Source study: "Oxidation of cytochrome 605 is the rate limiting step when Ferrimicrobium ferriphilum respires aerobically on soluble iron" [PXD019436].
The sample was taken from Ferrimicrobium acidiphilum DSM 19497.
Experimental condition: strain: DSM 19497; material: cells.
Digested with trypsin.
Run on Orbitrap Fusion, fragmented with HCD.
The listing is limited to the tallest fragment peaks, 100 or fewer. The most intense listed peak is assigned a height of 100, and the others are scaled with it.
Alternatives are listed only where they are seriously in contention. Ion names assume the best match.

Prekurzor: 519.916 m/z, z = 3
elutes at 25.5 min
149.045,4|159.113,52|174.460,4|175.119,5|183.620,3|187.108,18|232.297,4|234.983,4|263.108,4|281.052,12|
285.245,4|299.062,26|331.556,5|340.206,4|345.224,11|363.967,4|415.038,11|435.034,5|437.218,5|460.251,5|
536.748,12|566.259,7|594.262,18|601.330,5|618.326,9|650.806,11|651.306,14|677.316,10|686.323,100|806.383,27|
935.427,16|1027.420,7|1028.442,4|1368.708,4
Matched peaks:
a2+ 159.113
y1+ 175.119
b2+ 187.108
y3+ 345.224
internal AIDH 437.218
y4+ 460.251
y10++ 536.748
y11++ 594.262
y6+ 618.326
y12++ 650.806
y12++ isotope 651.306
y13-H2O++ 677.316
y13++ 686.323
y8+ 806.383
y9+ 935.427
What it could be: {"SVAIDHEGMSADGLR": "99%"}
Modifications: none; Elemental formula: C63H104N20O24S; Monoisotopic mass: 1556.7253 Da; Matched intensity: 72%; Bonds covered: 10 of 14; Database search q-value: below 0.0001; Source protein: HTH-type transcriptional regulatory protein GabR (gabR, A0A0D8FXC1); Protein positions: 237-251; Organism: Ferrimicrobium acidiphilum; Order not shown by the fragments: S1-V2, G8-M9, S10-A11, G13-L14